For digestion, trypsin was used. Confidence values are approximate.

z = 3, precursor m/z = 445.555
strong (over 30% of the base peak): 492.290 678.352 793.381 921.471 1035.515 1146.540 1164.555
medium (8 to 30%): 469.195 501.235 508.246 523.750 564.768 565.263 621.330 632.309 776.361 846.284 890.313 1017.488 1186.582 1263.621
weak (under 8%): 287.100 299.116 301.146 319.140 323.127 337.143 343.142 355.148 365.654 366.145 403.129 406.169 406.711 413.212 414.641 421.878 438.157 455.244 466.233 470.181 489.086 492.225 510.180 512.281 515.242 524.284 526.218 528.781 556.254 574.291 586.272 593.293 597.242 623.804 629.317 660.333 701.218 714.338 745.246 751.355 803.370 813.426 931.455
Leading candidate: AVENKDGEGFLR
Confidence: high
Modified residues: none
Chemical formula: C57H91N17O20
Share of listed intensity explained: 61%
Cleavages seen: 8 of 11
Precursor neutral mass: 1333.643 Da
Order taken from the database: G9-R12
Identified fragments:
ion	m/z
y(10)-H2O	1146.540
y(7)	793.381
y(6)	678.352
y(8)	921.471
y(10)	1164.555
y(4)	492.290
y(9)	1035.515
y(11)	1263.621
y(11)²⁺	632.309
y(5)	621.330
y(11)-NH3²⁺	623.804
internal KDG	301.146
b(5)-H2O	524.284
b(7)	714.338
y(11)³⁺	421.878